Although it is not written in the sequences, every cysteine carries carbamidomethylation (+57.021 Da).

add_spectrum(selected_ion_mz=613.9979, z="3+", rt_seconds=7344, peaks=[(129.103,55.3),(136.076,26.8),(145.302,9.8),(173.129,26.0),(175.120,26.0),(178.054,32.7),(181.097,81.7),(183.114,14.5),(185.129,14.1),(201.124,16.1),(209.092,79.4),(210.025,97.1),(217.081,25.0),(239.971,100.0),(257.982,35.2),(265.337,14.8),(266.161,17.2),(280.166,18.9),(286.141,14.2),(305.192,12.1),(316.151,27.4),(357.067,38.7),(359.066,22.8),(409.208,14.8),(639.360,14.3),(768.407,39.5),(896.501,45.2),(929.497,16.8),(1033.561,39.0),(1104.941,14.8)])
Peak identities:
y1 +R	175.120
y5	639.360
y6 +E	768.407
y7 +K	896.501
y8 +H	1033.561
b2 +[Gln->pyro-Glu]-QP	209.092
b4 +VT	409.208
a2	181.097
a3	280.166
int(DVA)	286.141
int(VTD)	316.151
Shortlist:
* [Gln->pyro-Glu]-QPVTDVAIHKEFFGLR (0.90)
PTMs: cyclisation to pyroglutamate on the N-terminus
Calculated monoisotopic mass: 1838.9679 Da
Source protein: Uncharacterized protein (LtaPh_1706900, A0A640KEJ8)
Residues the ladder does not order: Q1-P2, V3-T4, D5-I8, F12-L15

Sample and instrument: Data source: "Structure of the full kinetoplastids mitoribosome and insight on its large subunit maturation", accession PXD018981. The study's record names Leishmania tarentolae and Trypanosoma cruzi cruzi. Digest: trypsin. The instrument in this experiment was Q Exactive; ions were fragmented by HCD.